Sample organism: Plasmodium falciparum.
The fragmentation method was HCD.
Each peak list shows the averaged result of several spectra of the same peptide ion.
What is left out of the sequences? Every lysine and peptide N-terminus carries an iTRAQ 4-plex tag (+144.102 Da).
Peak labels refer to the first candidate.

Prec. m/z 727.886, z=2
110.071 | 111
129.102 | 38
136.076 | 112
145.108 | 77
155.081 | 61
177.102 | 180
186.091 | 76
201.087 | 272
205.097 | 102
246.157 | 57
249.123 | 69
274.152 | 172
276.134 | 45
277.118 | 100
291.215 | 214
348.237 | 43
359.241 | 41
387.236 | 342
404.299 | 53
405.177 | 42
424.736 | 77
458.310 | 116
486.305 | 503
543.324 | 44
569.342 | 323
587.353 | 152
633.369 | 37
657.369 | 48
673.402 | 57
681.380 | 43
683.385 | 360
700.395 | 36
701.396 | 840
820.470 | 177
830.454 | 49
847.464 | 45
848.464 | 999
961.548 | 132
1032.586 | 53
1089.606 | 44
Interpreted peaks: 274.152 is b1+ +E, 387.236 is b2+ +I, 486.305 is b3+ +V, 587.353 is b4+ +T, 701.396 is b5+ +N, 848.464 is b6+ +F, 961.548 is b7+ +L, 1032.586 is b8+ +A, 1089.606 is b9+ +G, 201.087 is y2-H2O+, 405.177 is y4-H2O+, 569.342 is b4-H2O+, 683.385 is b5-H2O+, 830.454 is b6-H2O+, 246.157 is a1+, 359.241 is a2+, 458.310 is a3+, 673.402 is a5+, 820.470 is a6+, 177.102 is int(GF-CO), 205.097 is int(GF), 249.123 is int(FE-CO), 276.134 is int(AGF), 277.118 is int(FE), 145.108 is whole tag
Leading candidate: EIVTNFLAGFEA
Confidence in the match: 0.99
Could also be: none close
Chemical formula: C65[13C]3H103N14[15N]O20
Calculated mass: 1453.7575 Da
Matched intensity: 84%
Bond coverage: 9 of 11
Residues whose order the peaks leave open: F10-A12